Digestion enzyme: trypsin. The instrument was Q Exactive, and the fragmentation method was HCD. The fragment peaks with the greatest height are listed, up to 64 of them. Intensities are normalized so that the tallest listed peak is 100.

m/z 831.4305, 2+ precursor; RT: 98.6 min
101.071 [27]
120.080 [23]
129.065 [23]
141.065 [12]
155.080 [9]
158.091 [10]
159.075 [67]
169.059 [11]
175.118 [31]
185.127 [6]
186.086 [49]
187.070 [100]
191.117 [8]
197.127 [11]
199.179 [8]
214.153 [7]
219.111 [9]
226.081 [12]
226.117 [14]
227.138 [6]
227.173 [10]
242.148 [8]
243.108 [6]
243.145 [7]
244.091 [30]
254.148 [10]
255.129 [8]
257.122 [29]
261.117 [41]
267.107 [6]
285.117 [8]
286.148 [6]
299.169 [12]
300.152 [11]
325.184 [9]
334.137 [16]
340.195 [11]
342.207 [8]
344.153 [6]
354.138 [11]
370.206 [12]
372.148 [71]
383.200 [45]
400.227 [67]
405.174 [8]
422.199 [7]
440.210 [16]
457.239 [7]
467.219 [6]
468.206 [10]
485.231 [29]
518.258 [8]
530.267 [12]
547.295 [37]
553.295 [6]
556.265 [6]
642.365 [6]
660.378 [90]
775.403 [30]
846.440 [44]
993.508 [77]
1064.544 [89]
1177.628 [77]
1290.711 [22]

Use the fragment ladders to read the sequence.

For precursor m/z 831.4305 and charge 2+: neutral mass 1660.846 Da.

Beginning at water plus a proton (19.018), read the y ions from the C-terminus:
y1 175.118: +156.100 = R
y ion 400.227: +225.109 = a gap that may be P + Q (this step gives no order)
y ion 547.295: +147.068 = F
y ion 660.378: +113.083 = L/I
y ion 775.403: +115.025 = D
y ion 846.440: +71.037 = A
y ion 993.508: +147.068 = F
y ion 1064.544: +71.036 = A
y ion 1177.628: +113.084 = L/I
y ion 1290.711: +113.083 = L/I
Last y ion to whole peptide (MH+): 371.14 = unidentified residues

The b series goes from the N-terminus, and its starting value is a proton (1.007):
b ion 187.070: +186.063 = a gap that may be W, or A + D, or E + G (this step gives no order)
b ion 244.091: +57.021 = G
b ion 372.148: +128.057 = Q
b ion 485.231: +113.083 = L/I

Reading, N- to C-terminus: [186.063 Da]GQLLAFADLF[225.109 Da]R (unresolved stretches are given as masses). L stands for leucine or isoleucine, which have the same mass.

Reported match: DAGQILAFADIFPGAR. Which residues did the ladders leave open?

Gap 186.063 -> DA (186.064)
Gap 225.109 -> PGA (225.111)
The whole peptide comes to 1660.857 Da, against 1660.846 measured.

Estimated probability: 99%
Marked peaks: {"187.070": "b2", "660.378": "y6", "1064.544": "y10", "993.508": "y9", "1177.628": "y11", "372.148": "b4", "400.227": "y4", "159.075": "a2", "186.086": "internal GQ", "383.200": "y4-NH3", "846.440": "y8", "547.295": "y5", "175.118": "y1", "775.403": "y7", "244.091": "b3", "485.231": "b5", "257.122": "internal AGQ", "101.071": "imm Q", "129.065": "internal AG", "120.080": "imm F", "1290.711": "y12", "334.137": "internal FAD", "226.117": "internal PGA", "226.081": "b3-H2O", "299.169": "internal GQI", "530.267": "y5-NH3", "370.206": "internal AGQI", "354.138": "b4-H2O", "300.152": "internal ADI", "169.059": "b2-H2O", "158.091": "y1-NH3", "468.206": "b5-NH3", "227.173": "internal IL", "155.080": "internal PG", "219.111": "internal AF", "242.148": "internal QI", "199.179": "internal IL-CO", "405.174": "internal AFAD", "191.117": "internal AF-CO", "214.153": "internal QI-CO", "457.239": "a5", "286.148": "y3-NH3", "185.127": "internal LA", "344.153": "a4", "467.219": "b5-H2O"}